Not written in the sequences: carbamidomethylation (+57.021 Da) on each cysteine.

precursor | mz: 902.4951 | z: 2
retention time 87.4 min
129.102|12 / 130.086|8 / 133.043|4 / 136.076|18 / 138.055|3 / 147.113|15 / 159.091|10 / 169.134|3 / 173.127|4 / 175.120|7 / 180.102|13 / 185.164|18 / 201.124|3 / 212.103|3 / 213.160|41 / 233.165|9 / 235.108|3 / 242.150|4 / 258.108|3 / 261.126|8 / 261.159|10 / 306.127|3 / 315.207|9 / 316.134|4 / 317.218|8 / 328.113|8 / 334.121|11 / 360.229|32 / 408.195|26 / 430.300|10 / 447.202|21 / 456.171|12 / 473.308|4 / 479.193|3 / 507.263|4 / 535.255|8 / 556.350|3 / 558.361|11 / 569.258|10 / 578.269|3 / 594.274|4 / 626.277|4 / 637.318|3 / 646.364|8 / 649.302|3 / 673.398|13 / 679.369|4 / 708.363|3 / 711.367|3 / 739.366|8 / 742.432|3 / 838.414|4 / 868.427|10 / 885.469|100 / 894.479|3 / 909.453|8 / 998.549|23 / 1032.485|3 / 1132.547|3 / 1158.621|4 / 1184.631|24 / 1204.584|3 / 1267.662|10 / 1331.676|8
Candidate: LVFIM[+15.9949]WLPDDQLGIK
Conf.: probable, 90%
Modified residues: oxidation on M5; Cleavages seen: 10 of 14; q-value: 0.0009; Source protein: ADF-H domain-containing protein (DPMN_093835, A0A9D4R2Y1); Protein positions: 102-116; Species: Dreissena polymorpha; Observed mass: 1802.976 Da
Fragment matches: y1-H2O = 129.10 | y1-NH3 = 130.09 | y1 = 147.11 | immonium W = 159.09 | a2 = 185.16 | b2 = 213.16 | int FI-CO = 233.17 | int QL = 242.15 | int IM[+15.9949] = 261.13 | int FI = 261.16 | int M[+15.9949]W-CO = 306.13 | y3 = 317.22 | int PDD = 328.11 | int M[+15.9949]W = 334.12 | b3 = 360.23 | int FIM[+15.9949] = 408.20 | y4 = 430.30 | int PDDQ = 456.17 | b4 = 473.31 | int VFIM[+15.9949] = 507.26 | b5-CH4SO = 556.35 | y5 = 558.36 | int PDDQL = 569.26 | int FIM[+15.9949]W = 594.27 | int PDDQLG = 626.28 | b6-CH4SO = 742.43 | y8 = 885.47 | y9 = 998.55 | y10 = 1184.63 | y11-CH4SO = 1267.66 | y11 = 1331.68

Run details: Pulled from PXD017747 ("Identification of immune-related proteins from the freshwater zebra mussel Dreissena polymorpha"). Sample: Dreissena polymorpha. Digestion enzyme: trypsin. The instrument in this experiment was Q Exactive HF.